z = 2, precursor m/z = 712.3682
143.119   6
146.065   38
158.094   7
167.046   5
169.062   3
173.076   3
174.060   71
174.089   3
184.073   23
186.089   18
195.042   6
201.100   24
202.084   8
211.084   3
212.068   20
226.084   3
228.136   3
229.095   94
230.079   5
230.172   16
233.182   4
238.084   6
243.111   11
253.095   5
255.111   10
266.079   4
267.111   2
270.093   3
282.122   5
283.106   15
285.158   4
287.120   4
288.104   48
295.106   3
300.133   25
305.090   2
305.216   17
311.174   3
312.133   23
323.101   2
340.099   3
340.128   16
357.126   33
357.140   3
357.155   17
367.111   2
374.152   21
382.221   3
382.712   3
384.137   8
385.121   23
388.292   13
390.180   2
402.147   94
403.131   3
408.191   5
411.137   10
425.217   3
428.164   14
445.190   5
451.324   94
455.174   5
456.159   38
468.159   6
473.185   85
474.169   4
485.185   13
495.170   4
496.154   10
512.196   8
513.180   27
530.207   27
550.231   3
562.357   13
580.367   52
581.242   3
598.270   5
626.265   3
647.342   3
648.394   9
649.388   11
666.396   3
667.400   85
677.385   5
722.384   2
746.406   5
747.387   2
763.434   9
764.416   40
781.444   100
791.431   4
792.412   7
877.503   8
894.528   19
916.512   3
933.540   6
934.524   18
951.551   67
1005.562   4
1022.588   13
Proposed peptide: [Acetyl]-MNNAGLNSEK[TMTpro], high
Monoisotopic mass: 1422.7098 Da
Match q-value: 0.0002
Protein match: Bleomycin hydrolase (Blmh, Q8R016)
Residues: 1-10
Order not shown by the fragments: none
Interpreted peaks: 781.444: y_4, 229.095: int NN, 451.324: y_1, 402.147: b_3, 473.185: b_4, 667.400: y_3, 174.060: b_1, 951.551: y_6, 580.367: y_2, 288.104: b_2, 764.416: y_4-NH3, 456.159: b_4-NH3, 146.065: a_1, 530.207: b_5, 513.180: b_5-NH3, 300.133: int NNA, 201.100: int NN-CO, 184.073: int NS-H2O, 385.121: b_3-NH3, 374.152: a_3, 894.528: y_5, 186.089: int NA, 934.524: y_6-NH3, 357.155: int NNAG, 305.216: tag ion, 1022.588: y_7, 562.357: y_2-H2O, 243.111: int NAG, 649.388: y_3-H2O, 763.434: y_4-H2O, 384.137: b_3-H2O, 512.196: b_5-H2O, 202.084: int NS, 877.503: y_5-NH3, 158.094: int NA-CO, 933.540: y_6-H2O, 455.174: b_4-H2O, 445.190: a_4, 1005.562: y_7-NH3, 285.158: int GLN, 270.093: b_2-H2O, 174.089: int NS-CO, 626.265: b_6-NH3, 228.136: int LN

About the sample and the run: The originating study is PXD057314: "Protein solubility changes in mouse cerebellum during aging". The analysed material came from Mus musculus. Experimental condition: run type: fraction series; material: cerebellum; fraction: 42. Enzyme used for proteolysis: trypsin. For these measurements the instrument was Orbitrap Exploris 480 and fragmentation was done by HCD.